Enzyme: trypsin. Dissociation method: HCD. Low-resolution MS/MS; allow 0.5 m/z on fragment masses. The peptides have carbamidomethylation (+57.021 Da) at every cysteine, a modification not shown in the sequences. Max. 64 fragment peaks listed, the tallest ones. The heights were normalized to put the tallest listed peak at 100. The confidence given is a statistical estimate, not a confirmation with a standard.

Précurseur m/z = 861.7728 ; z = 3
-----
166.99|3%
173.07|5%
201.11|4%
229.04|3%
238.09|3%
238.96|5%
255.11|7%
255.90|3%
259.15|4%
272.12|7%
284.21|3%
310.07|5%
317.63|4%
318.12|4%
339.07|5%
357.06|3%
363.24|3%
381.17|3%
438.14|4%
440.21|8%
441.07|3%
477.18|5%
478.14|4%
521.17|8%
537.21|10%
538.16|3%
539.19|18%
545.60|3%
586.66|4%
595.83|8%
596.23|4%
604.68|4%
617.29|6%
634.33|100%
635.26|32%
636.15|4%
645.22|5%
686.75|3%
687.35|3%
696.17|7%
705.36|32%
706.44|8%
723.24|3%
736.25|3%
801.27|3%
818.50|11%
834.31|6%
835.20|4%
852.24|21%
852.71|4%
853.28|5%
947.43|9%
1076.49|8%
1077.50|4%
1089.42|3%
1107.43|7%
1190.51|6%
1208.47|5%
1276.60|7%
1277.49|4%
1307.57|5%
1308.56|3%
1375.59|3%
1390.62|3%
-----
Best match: THAAGTPSEPSATVTVEELAPPPAPR - very strong
Theoretical neutral mass: 2582.2976 Da
Mass error: -0.4 ppm
Matched intensity: 78%
Bonds covered: 18 of 25
Order taken from the database: T1-H2, P7-S8, P10-A12, T15-V16, P23-A24, P25-R26
Peaks accounted for: 272.12 is y2; 440.21 is y4; 537.21 is y5; 634.33 is y6; 317.63 is y6^2; 705.36 is y7; 818.50 is y8; 947.43 is y9; 1076.49 is y10; 1276.60 is y12; 1375.59 is y13; 238.96 is b2; 310.07 is b3; 381.17 is b4; 438.14 is b5; 539.19 is b6; 723.24 is b8; 852.24 is b9; 1107.43 is b12; 1208.47 is b13; 604.68 is b13^2; 1307.57 is b14; 255.11 is y2-NH3; 617.29 is y6-NH3; 687.35 is y7-H2O; 521.17 is b6-H2O; 834.31 is b9-H2O; 1089.42 is b12-H2O; 1190.51 is b13-H2O; 1390.62 is b15-H2O; 441.07 is y4 M+1; 538.16 is y5 M+1; 635.26 is y6 M+1; 706.44 is y7 M+1; 835.20 is b9-H2O M+1; 1077.50 is y10 M+1; 1277.49 is y12 M+1; 1308.56 is b14 M+1